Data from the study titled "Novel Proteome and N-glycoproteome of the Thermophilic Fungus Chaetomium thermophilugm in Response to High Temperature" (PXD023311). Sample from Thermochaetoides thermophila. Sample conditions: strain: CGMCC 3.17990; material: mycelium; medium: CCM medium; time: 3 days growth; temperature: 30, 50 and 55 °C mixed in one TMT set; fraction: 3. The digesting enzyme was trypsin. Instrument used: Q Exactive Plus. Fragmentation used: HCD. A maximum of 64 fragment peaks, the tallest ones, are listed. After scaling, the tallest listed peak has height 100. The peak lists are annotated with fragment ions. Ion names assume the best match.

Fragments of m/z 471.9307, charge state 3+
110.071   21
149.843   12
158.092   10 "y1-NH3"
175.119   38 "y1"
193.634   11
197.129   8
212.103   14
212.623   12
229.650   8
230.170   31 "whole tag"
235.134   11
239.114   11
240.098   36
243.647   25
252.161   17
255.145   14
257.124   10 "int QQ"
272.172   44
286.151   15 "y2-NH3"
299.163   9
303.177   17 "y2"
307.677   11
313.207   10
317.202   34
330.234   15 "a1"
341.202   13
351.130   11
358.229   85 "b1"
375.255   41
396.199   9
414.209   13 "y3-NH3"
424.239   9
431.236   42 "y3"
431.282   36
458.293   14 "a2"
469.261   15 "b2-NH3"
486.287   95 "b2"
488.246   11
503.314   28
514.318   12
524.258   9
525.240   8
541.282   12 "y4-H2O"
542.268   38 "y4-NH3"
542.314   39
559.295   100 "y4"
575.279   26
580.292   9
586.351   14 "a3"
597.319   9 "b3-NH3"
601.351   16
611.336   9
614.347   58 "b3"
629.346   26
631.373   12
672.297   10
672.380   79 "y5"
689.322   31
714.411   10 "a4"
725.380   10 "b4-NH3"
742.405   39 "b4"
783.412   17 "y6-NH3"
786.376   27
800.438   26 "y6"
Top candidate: (tmt)-QQQQLQQQR, 99%
Mods: a TMT 6/10/11-plex tag on the N-terminus; Formula: C55[13C]4H101N20[15N]O19; Calculated monoisotopic mass: 1412.7687 Da; Precursor error: +1.1 ppm; Backbone bonds with an ion: 8 of 8; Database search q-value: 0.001; Protein's organism: Chaetomium thermophilum; Residues whose order the peaks leave open: none